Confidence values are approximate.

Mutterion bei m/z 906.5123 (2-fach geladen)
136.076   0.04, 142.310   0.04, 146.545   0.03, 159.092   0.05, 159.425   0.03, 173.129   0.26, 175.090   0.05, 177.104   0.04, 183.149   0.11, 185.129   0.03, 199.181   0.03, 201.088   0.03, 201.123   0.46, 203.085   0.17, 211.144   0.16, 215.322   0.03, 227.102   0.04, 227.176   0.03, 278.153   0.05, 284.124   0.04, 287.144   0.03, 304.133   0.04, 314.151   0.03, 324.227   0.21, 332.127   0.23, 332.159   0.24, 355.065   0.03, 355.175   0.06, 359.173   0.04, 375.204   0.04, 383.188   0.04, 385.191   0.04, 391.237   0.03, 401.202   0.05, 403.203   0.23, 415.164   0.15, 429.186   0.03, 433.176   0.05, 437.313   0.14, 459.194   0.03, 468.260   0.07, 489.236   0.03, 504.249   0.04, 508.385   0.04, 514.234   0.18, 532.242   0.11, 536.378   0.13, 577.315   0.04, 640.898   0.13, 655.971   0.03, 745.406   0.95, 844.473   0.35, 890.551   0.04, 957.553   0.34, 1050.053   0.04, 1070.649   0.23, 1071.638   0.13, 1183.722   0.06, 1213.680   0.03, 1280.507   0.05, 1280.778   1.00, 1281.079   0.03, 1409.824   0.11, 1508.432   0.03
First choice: TVMAEPILIVPAWIMK [99%]
Explained intensity: 84%
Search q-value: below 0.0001
From protein: Poly-beta-hydroxybutyrate polymerase domain protein (Pden_5103, A1BCB9)
Protein positions: 246-261
Protein's organism: Paracoccus denitrificans
Precursor neutral mass: 1811.010 Da
Order taken from the database: T1-V2, P11-A12, M15-K16
Ion assignments: 159.092 (W immonium); 173.129 (a2); 175.090 (internal MA-CO); 183.149 (internal PI-CO); 199.181 (internal IL-CO); 201.088 (internal AE); 201.123 (b2); 203.085 (internal MA); 211.144 (internal PI); 227.102 (internal EP); 227.176 (internal IL); 278.153 (y2); 314.151 (b3-H2O); 324.227 (internal PIL); 332.127 (internal MAE); 332.159 (b3); 355.175 (internal PAW); 375.204 (a4); 385.191 (b4-H2O); 391.237 (y3); 403.203 (b4); 437.313 (internal PILI); 468.260 (internal PAWI); 504.249 (a5); 514.234 (b5-H2O); 532.242 (b5); 536.378 (internal PILIV); 577.315 (y4); 640.898 (y11++); 745.406 (y6); 844.473 (y7); 957.553 (y8); 1070.649 (y9); 1183.722 (y10); 1280.778 (y11); 1409.824 (y12)

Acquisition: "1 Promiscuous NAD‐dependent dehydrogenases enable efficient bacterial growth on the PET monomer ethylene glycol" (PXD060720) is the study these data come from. Species sampled: Paracoccus denitrificans SD1. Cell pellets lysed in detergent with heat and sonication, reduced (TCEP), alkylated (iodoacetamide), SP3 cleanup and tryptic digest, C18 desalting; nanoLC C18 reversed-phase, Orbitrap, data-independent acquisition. Sample conditions: material: cells. For digestion, trypsin was used. Note that the data were acquired on Orbitrap Exploris 480 with HCD fragmentation.